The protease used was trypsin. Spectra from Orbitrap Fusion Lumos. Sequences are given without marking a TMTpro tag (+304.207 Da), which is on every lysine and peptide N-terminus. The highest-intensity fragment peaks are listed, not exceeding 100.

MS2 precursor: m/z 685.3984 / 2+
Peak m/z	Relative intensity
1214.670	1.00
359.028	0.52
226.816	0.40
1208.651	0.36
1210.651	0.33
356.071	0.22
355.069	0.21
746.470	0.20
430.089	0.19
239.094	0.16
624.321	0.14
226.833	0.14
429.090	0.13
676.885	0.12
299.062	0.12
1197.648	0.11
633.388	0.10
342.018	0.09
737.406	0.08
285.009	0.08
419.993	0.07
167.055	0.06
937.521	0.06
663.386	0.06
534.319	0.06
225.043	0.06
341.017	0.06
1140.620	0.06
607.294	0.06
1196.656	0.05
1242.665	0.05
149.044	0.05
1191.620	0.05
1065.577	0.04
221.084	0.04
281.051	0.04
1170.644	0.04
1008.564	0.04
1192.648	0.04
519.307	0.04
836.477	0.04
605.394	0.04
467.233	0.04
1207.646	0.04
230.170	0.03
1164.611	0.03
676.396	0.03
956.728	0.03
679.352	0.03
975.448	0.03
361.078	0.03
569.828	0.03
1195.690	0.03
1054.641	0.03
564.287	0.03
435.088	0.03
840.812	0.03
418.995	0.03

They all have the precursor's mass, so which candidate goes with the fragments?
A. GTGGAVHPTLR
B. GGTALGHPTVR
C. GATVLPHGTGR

Answer: C, GATVLPHGTGR.

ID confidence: 99%
Peak annotations:
| m/z | ion |
|---|---|
| 519.307 | b8++ |
| 534.319 | b3 |
| 569.828 | b9++ |
| 605.394 | a4 |
| 607.294 | y6-NH3 |
| 624.321 | y6 |
| 633.388 | b4 |
| 676.396 | parent-H2O++ |
| 676.885 | parent-NH3++ |
| 737.406 | y7 |
| 746.470 | b5 |
| 836.477 | y8 |
| 937.521 | y9 |
| 1008.564 | y10 |
| 1195.690 | b10 |